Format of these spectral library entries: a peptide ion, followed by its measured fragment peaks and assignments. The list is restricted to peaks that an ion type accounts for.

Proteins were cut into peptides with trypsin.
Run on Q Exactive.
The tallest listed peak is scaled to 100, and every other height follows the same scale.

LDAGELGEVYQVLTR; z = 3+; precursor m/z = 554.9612
136.076	100	imm Y
175.119	44	y1
187.071	14	int DA
187.144	3	int LT-CO
201.123	28	a2
215.139	14	int LT
229.118	20	b2
243.133	13	int EL
258.108	8	int AGE
276.166	19	y2
292.128	7	int YQ
300.155	8	b3
373.134	3	int DAGE
389.250	39	y3
486.218	9	b5
488.319	51	y4
589.330	9	y10++
599.351	10	y5-NH3
616.379	55	y5
779.440	62	y6
878.503	4	y7
1064.571	4	y9
Probability: 0.99

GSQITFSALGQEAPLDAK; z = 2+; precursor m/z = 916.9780
147.112	27	y1
200.139	16	y2-H2O
201.123	25	y2-NH3
218.149	16	y2
255.108	8	b3-H2O
273.119	7	b3
326.169	8	int PLD
333.176	24	y3
543.312	100	y5
614.349	30	y6
928.472	53	y9
1041.555	18	y10
1199.628	28	y12
1346.683	8	y13
Probability: 0.99

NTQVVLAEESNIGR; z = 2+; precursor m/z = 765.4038
175.119	33	y1
216.098	12	b2
228.134	7	int QV
232.140	3	y2
326.145	12	b3-H2O
344.156	30	b3
443.224	43	b4
546.300	15	y5
675.338	11	y6
804.383	35	y7
875.420	77	y8
988.504	98	y9
1087.572	100	y10
1186.642	37	y11
1314.702	6	y12
Probability: 0.99

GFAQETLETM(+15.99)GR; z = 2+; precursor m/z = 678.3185
175.119	73	y1
177.102	98	a2
200.103	40	int AQ
205.097	70	b2
232.140	14	y2
276.133	32	b3
416.224	13	y4-CH4SO
480.222	40	y4
531.748	6	y9-H2O++
545.267	23	y5-CH4SO
609.264	53	y5
658.348	14	y6-CH4SO
722.349	41	y6
759.398	100	y7-CH4SO
823.395	76	y7
888.440	77	y8-CH4SO
934.428	13	y8-H2O
952.436	79	y8
1016.496	21	y9-CH4SO
1080.493	16	y9
1087.534	13	y10-CH4SO
Probability: 0.99

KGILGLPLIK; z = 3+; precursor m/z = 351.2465
130.086	15	y1-NH3
141.102	5	b3-H2O++
147.113	42	y1
183.149	41	int LP-CO
211.144	73	int LP
235.670	36	y4++
260.196	44	y2
299.207	8	b3
324.228	5	int LPL
373.280	15	y3
441.319	11	a5
469.312	100	b5
470.335	54	y4
Probability: 0.99